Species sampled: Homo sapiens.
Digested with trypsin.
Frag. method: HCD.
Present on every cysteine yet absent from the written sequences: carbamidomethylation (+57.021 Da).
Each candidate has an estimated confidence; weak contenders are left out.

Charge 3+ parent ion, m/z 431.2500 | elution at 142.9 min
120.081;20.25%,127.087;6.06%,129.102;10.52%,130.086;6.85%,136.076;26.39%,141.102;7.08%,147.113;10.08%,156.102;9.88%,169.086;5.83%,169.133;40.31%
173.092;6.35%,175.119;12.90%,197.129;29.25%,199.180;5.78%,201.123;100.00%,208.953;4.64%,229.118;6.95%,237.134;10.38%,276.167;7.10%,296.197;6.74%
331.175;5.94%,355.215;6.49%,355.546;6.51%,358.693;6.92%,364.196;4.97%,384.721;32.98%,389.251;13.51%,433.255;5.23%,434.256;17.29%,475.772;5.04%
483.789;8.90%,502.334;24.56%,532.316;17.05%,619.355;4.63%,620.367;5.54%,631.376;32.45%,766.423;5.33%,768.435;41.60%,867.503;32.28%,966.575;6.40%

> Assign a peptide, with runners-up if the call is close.
DIPVVHQ(+0.98)LLTR
Confidence in the match: near certain

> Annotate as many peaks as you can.
169.133 -> internal-PV-CO, 175.119 -> y1, 197.129 -> internal-PV, 201.123 -> a2, 229.118 -> b2, 237.134 -> internal-VH, 276.167 -> y2, 296.197 -> internal-PVV, 355.215 -> y9^3, 355.546 -> y9^3 M+1, 384.721 -> y6^2, 389.251 -> y3, 433.255 -> internal-PVVH, 434.256 -> y7^2, 483.789 -> y8^2, 502.334 -> y4, 532.316 -> y9^2, 631.376 -> y5, 768.435 -> y6, 867.503 -> y7, 966.575 -> y8